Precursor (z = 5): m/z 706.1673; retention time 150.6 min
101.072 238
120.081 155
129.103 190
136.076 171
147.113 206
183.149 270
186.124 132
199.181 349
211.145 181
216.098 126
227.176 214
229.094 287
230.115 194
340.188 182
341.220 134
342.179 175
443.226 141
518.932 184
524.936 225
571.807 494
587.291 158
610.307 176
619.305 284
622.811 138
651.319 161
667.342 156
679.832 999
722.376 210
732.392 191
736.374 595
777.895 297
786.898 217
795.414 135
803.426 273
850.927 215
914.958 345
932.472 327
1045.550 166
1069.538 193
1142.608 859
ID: LRHTHVQDGEAGGITQQIGATN(+0.98)VPLEAINEQTK
Estimated confidence: leaning
Not ruled out: LRHTHVQDGEAGGITQQIGATNVPLEAINEQTK picked at isotope +1 (doubtful)
A deamidated peptide is hard to tell from a heavier isotope of the unmodified one.
Taxon: Homo sapiens
Marked peaks, assuming the first: imm(Q) 101.072, y1-18 129.103, y1 147.113, int(PL-28) 183.149, int(PL) 211.145, int(TQ) 230.115, int(PLE) 340.188, b15^3 524.936, y10^2 571.807, b10^2 587.291, b17^3 610.307, y5 619.305, b11^2 622.811, b12^2 651.319, b13^2 679.832, y6 732.392, b14^2 736.374, b15-18^2 777.895, b15^2 786.898, y7 803.426, b16^2 850.927, b17^2 914.958, y8 932.472, y9 1045.550, y10 1142.608

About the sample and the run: Sample organism: Homo sapiens. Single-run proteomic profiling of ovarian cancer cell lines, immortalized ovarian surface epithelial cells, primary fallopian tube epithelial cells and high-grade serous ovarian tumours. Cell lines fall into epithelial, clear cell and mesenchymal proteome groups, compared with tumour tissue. Sample conditions: material: cell line; strain: IGROV1CP. The proteins underwent trypsin digestion. Peptides were fragmented with HCD.